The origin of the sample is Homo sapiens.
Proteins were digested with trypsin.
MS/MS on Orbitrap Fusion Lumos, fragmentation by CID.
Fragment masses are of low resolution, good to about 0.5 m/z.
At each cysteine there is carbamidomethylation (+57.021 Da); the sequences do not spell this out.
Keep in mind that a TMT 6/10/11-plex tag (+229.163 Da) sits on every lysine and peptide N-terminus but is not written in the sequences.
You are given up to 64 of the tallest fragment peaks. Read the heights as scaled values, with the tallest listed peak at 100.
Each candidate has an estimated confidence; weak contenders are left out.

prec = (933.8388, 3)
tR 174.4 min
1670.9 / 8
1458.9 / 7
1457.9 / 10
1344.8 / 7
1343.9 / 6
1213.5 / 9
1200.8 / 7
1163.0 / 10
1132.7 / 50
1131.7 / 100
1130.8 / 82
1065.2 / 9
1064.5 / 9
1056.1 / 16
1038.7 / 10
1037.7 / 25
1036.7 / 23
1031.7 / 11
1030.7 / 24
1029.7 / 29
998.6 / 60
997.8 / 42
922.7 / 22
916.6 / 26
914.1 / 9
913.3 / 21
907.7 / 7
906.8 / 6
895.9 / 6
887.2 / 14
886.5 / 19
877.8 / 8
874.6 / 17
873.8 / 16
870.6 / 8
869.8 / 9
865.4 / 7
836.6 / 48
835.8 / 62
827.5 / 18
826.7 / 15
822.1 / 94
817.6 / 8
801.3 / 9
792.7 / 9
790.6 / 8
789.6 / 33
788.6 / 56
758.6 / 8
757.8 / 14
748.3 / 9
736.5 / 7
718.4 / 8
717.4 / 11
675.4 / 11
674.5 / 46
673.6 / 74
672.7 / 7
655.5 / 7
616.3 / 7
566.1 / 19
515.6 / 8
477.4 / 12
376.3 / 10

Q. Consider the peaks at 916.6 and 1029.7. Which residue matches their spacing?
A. The peaks are 113.1 apart, matching leucine or isoleucine (L/I) with residue mass 113.1.

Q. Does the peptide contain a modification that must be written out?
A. Yes, modified as follows: oxidation on M5.

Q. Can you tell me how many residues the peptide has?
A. 21 residues in total.

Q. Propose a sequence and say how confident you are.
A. VVLNM(ox)NLTPTQGSYTFDPVTK
Confidence: 99%
Competing matches: none

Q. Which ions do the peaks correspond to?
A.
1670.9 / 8 none
1458.9 / 7 none
1457.9 / 10 none
1344.8 / 7 none
1343.9 / 6 y10
1213.5 / 9 none
1200.8 / 7 none
1163.0 / 10 none
1132.7 / 50 none
1131.7 / 100 none
1130.8 / 82 b8
1065.2 / 9 none
1064.5 / 9 none
1056.1 / 16 none
1038.7 / 10 none
1037.7 / 25 none
1036.7 / 23 y7
1031.7 / 11 none
1030.7 / 24 b7 13C
1029.7 / 29 b7
998.6 / 60 none
997.8 / 42 b16-H2O^2+
922.7 / 22 none
916.6 / 26 b6
914.1 / 9 none
913.3 / 21 none
907.7 / 7 none
906.8 / 6 none
895.9 / 6 none
887.2 / 14 none
886.5 / 19 none
877.8 / 8 none
874.6 / 17 none
873.8 / 16 b14-H2O^2+
870.6 / 8 none
869.8 / 9 none
865.4 / 7 none
836.6 / 48 none
835.8 / 62 y13^2+
827.5 / 18 none
826.7 / 15 y13-H2O^2+
822.1 / 94 none
817.6 / 8 none
801.3 / 9 b13^2+
792.7 / 9 none
790.6 / 8 none
789.6 / 33 y5 13C
788.6 / 56 y5
758.6 / 8 none
757.8 / 14 b12^2+
748.3 / 9 none
736.5 / 7 y11^2+
718.4 / 8 none
717.4 / 11 none
675.4 / 11 none
674.5 / 46 none
673.6 / 74 y4
672.7 / 7 y10^2+
655.5 / 7 none
616.3 / 7 none
566.1 / 19 b8^2+
515.6 / 8 b7^2+
477.4 / 12 y2
376.3 / 10 y1

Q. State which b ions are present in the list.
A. b6, b7, b8, b12 and b13.

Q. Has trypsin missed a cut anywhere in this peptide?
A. Missed sites: 0.